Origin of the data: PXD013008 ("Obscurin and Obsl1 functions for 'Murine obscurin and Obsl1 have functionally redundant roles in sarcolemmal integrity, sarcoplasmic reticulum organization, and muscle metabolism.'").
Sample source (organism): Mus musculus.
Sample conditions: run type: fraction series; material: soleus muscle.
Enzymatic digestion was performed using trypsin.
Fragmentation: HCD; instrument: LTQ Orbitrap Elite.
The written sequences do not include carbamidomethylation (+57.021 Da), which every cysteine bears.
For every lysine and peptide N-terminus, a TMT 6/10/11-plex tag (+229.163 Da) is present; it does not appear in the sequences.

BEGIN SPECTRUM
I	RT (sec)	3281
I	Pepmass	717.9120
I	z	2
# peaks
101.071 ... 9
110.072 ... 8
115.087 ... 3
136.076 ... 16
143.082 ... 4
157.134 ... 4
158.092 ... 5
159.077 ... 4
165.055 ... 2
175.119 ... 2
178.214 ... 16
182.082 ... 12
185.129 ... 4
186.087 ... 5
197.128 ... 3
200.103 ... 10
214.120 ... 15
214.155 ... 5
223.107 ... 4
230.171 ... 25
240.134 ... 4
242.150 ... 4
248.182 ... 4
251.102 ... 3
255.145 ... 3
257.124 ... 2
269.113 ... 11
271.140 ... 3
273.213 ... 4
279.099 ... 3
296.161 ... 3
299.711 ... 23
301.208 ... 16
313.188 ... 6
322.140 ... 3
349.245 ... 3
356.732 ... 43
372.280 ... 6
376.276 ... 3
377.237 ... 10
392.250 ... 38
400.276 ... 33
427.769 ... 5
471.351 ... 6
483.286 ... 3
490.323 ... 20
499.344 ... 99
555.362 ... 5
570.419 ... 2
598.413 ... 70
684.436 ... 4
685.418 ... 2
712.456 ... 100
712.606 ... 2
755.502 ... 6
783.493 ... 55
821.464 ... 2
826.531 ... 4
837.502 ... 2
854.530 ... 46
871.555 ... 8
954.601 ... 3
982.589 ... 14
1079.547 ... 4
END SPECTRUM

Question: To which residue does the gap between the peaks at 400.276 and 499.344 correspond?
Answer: Taking the difference yields 99.068, in agreement with valine (V), residue mass 99.068.

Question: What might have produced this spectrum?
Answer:
#1 AVVVNAAQLASY | 99%

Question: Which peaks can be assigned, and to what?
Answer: 182.082 y1; 269.113 y2; 301.208 b1; 400.276 b2; 499.344 b3; 598.413 b4; 712.456 b5; 783.493 b6; 854.530 b7; 982.589 b8; 251.102 y2-H2O; 322.140 y3-H2O; 837.502 b7-NH3; 273.213 a1; 372.280 a2; 471.351 a3; 570.419 a4; 755.502 a6; 826.531 a7; 115.087 internal-AA-CO; 143.082 internal-AA; 157.134 internal-LA-CO; 158.092 internal-NA-CO; 159.077 internal-AS; 185.129 internal-LA; 186.087 internal-NA; 200.103 internal-AQ; 214.120 internal-VN; 214.155 internal-QL-CO; 242.150 internal-QL; 257.124 internal-NAA; 271.140 internal-AAQ; 313.188 internal-VVN; 101.071 Q immonium; 136.076 Y immonium; 230.171 cleaved tag